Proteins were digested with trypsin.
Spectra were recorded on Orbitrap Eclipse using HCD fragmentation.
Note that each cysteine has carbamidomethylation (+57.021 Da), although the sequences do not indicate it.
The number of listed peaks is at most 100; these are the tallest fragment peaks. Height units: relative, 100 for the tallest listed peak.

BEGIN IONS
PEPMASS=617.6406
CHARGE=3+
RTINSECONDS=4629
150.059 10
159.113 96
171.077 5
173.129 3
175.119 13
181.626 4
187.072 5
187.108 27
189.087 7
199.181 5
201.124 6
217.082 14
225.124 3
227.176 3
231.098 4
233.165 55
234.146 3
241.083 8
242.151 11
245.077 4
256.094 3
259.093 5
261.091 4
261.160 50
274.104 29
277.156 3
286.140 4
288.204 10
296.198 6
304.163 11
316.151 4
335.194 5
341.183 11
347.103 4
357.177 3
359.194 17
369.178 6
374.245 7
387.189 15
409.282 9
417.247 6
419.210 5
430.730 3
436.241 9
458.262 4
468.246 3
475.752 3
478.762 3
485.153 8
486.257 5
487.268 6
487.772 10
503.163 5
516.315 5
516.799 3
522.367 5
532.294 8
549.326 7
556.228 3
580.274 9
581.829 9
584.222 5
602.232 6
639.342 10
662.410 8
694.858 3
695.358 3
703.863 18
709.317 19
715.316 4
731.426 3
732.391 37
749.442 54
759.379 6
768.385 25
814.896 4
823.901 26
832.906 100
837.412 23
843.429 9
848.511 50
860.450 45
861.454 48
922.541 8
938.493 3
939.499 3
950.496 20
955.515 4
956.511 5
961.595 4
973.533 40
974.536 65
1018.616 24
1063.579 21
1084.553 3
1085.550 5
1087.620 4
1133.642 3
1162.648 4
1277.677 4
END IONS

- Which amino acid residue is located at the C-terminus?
  R = arginine.

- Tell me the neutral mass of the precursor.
  1849.900 Da, which is the difference m/z − 1.00728 multiplied by 3.

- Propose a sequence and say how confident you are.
  SVEEEDVLLKEFEER, probability 99%

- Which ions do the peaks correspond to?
  y1 175.119 | y2 304.163 | y4 580.274 | y5 709.317 | y6 837.412 | y6²⁺ 419.210 | y7 950.496 | y7²⁺ 475.752 | y8 1063.579 | y8²⁺ 532.294 | y9 1162.648 | y9²⁺ 581.829 | y10 1277.677 | y10²⁺ 639.342 | y11²⁺ 703.863 | y12²⁺ 768.385 | y13²⁺ 832.906 | b2 187.108 | b3 316.151 | y11-H2O²⁺ 694.858 | y12-H2O²⁺ 759.379 | y13-H2O²⁺ 823.901 | b5-H2O 556.228 | a2 159.113 | EEED internal 503.163 | y11-H2O²⁺ M+1 695.358
Likely co-fragmented peptide: FLLQDTVELR (2+, m/z 617.35): b2 261.160 | y2 288.204 | b3 374.245 | y3 417.247 | y4 516.315 | y6 732.391 | y7 860.450 | y8 973.533